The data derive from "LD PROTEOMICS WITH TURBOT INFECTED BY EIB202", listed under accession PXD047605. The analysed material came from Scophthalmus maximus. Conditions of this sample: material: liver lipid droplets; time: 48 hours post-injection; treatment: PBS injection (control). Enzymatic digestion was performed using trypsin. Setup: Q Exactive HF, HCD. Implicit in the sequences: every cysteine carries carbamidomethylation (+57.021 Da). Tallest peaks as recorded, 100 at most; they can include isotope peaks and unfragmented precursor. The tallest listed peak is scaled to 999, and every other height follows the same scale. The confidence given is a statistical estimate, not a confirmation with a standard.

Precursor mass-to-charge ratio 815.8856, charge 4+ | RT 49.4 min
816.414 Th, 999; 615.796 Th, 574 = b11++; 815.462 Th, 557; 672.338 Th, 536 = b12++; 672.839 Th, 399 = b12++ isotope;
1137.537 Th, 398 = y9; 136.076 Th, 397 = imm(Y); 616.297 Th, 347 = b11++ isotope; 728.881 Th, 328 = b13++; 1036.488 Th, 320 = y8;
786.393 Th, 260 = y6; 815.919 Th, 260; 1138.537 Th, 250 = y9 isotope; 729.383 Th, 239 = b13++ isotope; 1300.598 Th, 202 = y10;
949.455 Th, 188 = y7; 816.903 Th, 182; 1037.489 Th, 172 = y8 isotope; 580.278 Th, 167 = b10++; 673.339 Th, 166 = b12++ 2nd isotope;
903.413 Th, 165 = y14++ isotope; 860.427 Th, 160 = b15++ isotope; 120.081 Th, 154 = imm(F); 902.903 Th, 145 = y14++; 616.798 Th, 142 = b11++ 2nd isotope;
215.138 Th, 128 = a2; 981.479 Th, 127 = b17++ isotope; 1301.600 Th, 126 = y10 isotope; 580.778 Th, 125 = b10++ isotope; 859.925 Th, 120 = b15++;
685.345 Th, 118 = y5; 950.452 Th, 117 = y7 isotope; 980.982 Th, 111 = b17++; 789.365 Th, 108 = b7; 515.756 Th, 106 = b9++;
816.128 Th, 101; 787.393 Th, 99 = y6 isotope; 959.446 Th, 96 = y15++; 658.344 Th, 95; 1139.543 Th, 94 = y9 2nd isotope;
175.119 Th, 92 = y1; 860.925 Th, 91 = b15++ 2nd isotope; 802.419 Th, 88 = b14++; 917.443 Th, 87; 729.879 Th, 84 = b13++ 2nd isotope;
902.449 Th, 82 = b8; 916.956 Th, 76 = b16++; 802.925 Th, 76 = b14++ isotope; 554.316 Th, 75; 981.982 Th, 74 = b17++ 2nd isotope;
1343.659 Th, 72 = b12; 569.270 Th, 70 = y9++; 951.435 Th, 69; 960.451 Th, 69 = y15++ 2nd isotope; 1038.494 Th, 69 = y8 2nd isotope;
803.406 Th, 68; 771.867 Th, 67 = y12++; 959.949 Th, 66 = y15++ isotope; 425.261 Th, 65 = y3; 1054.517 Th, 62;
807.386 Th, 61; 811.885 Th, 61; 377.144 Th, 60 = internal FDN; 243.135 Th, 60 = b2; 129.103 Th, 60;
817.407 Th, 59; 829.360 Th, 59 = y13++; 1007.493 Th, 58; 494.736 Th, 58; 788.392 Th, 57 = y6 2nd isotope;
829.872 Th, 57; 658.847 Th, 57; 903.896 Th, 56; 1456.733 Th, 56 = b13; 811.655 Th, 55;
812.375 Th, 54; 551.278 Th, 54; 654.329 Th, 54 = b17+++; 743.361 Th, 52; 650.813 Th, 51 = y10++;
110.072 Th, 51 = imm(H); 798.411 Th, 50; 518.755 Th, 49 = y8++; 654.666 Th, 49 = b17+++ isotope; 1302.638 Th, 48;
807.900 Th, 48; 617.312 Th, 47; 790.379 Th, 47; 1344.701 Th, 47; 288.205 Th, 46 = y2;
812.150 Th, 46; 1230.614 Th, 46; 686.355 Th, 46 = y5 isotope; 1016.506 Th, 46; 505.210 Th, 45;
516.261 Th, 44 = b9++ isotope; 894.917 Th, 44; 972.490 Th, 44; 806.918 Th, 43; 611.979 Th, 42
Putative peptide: LEGSHQHIQEALIFDNQYTSYTMEHLR, 90%
Mods: none | Error: -6.9 ppm | Bond coverage: 20 of 26 | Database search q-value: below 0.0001 | Measured neutral mass: 3259.513 Da